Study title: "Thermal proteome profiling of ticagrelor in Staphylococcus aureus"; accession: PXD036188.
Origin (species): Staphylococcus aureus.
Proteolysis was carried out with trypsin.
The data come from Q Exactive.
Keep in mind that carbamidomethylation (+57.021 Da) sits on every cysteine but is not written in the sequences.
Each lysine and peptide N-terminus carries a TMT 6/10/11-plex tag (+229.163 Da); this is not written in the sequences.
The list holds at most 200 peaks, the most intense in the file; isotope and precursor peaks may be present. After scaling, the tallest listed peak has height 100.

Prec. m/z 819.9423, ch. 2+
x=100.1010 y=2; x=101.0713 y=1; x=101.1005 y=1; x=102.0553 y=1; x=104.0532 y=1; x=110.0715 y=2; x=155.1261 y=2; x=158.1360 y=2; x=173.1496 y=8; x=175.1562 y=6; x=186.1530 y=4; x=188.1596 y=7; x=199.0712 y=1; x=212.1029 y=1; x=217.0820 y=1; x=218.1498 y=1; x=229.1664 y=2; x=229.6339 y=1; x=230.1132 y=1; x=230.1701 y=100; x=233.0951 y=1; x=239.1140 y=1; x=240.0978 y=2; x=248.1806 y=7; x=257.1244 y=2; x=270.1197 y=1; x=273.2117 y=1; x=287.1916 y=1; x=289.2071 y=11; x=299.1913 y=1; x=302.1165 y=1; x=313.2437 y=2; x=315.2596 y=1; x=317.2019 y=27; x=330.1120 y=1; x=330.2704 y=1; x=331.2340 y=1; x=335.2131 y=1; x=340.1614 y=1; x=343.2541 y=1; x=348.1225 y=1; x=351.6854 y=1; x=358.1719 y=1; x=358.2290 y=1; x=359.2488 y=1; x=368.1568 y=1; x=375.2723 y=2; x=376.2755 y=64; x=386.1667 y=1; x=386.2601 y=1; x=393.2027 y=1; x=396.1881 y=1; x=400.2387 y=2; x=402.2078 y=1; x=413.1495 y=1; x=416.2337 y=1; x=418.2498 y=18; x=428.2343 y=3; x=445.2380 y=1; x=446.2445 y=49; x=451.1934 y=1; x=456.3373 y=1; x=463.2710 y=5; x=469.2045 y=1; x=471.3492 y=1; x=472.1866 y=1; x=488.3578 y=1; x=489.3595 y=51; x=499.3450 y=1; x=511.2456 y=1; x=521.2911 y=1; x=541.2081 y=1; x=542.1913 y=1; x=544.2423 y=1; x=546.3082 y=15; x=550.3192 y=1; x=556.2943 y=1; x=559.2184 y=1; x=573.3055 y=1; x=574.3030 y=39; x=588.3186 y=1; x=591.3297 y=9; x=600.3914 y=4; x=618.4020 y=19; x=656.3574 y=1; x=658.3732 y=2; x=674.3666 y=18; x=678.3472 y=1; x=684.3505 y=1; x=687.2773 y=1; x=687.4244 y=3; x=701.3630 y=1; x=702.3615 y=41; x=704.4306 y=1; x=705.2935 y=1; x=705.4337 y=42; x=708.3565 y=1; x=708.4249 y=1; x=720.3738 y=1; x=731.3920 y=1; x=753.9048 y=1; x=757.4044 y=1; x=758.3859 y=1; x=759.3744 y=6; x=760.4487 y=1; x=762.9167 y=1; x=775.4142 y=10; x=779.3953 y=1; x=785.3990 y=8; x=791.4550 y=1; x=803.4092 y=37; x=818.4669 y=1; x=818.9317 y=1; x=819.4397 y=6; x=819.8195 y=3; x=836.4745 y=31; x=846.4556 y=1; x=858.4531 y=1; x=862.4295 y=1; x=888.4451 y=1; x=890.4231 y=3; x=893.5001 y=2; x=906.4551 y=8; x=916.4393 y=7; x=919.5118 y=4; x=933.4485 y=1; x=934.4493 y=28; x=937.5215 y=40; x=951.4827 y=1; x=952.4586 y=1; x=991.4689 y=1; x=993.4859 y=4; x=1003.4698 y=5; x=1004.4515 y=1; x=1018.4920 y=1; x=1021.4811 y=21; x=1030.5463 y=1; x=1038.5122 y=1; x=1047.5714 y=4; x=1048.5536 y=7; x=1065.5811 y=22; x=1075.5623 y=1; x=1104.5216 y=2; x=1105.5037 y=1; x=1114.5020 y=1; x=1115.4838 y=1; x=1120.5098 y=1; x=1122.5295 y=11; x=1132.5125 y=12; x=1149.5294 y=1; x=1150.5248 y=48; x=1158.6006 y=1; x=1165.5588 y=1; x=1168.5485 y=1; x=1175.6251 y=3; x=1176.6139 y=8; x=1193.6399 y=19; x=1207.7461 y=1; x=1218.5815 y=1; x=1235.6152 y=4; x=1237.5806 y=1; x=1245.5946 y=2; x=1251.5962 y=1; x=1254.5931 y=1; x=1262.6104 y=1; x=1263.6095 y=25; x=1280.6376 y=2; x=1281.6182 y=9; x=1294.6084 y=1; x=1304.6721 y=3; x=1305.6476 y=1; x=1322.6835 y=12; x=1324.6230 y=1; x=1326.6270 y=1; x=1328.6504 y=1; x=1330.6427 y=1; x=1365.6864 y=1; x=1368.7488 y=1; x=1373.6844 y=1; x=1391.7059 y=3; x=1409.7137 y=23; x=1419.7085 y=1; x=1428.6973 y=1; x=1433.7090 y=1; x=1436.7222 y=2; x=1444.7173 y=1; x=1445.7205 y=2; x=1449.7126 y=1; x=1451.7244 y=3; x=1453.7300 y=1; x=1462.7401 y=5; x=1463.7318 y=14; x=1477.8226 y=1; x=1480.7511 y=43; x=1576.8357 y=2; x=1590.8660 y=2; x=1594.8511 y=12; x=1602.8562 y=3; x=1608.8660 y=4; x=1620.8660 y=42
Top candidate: SEQQTMSELK
ID confidence: almost certain
Formula: C63[13C]8H121N15[15N]2O24S; Error: +0.0 ppm; Explained intensity: 73%; Backbone bonds with an ion: 9 of 9
Annotated peaks:
mz,ion
376.2755,y1
489.3595,y2
618.4020,y3
705.4337,y4
836.4745,y5
937.5215,y6
1065.5811,y7
1193.6399,y8
1322.6835,y9
317.2019,b1
446.2445,b2
574.3030,b3
702.3615,b4
803.4092,b5
934.4493,b6
1021.4811,b7
1150.5248,b8
1263.6095,b9
359.2488,y1-NH3
471.3492,y2-H2O
600.3914,y3-H2O
687.4244,y4-H2O
919.5118,y6-H2O
1047.5714,y7-H2O
1048.5536,y7-NH3
1175.6251,y8-H2O
1176.6139,y8-NH3
588.3186,y8-H2O(2+)
1304.6721,y9-H2O
1305.6476,y9-NH3
428.2343,b2-H2O
556.2943,b3-H2O
684.3505,b4-H2O
785.3990,b5-H2O
916.4393,b6-H2O
1003.4698,b7-H2O
1004.4515,b7-NH3
1132.5125,b8-H2O
1245.5946,b9-H2O
289.2071,a1
418.2498,a2
546.3082,a3
674.3666,a4
775.4142,a5
906.4551,a6
993.4859,a7
1122.5295,a8
1235.6152,a9
199.0712,internal SE-H2O
212.1029,internal QT-H2O
217.0820,internal SE
230.1132,internal QT
233.0951,internal TM
257.1244,internal QQ
330.1120,internal MSE-H2O
340.1614,internal QQT-H2O
348.1225,internal MSE
358.1719,internal QQT
368.1568,internal EQQ-H2O
386.1667,internal EQQ
101.0713,imm. Q
102.0553,imm. E
104.0532,imm. M
230.1701,tag ion